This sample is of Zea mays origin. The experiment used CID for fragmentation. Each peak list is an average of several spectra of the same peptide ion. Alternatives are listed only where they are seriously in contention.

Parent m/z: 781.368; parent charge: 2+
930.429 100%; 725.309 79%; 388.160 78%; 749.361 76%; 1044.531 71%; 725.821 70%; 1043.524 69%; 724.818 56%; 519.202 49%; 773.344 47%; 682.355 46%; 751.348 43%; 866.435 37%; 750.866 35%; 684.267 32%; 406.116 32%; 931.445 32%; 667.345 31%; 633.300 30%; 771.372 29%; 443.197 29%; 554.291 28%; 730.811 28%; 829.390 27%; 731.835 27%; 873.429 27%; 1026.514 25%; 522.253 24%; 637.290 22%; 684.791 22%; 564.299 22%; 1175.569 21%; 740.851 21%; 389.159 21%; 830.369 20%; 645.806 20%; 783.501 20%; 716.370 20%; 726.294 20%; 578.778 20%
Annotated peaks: 554.291 y4 | 682.355 y5 | 829.390 y6 | 930.429 y7 | 1043.524 y8 | 522.253 y8(2+) | 724.818 y11(2+) | 388.160 b3 | 519.202 b4 | 866.435 y7-CH4SO | 1026.514 y8-NH3 | 578.778 y9-H2O(2+) | 749.361 precursor-CH4SO(2+) | 406.116 int. C[Carbamidomethyl]NM | 389.159 b3 M+1 | 725.309 y11(2+) M+1 | 725.821 y11(2+) M+2 | 931.445 y7 M+1 | 1044.531 y8 M+1
Interpretation: IC[Carbamidomethyl]NMLTM[Oxidation]QELHR [99%]
PTMs: carbamidomethylation on C2 and oxidation on M7; Formula: C63H108N20O20S3; Explained intensity: 62%; Order not fixed by the main ion series: C2-N3, E9-R12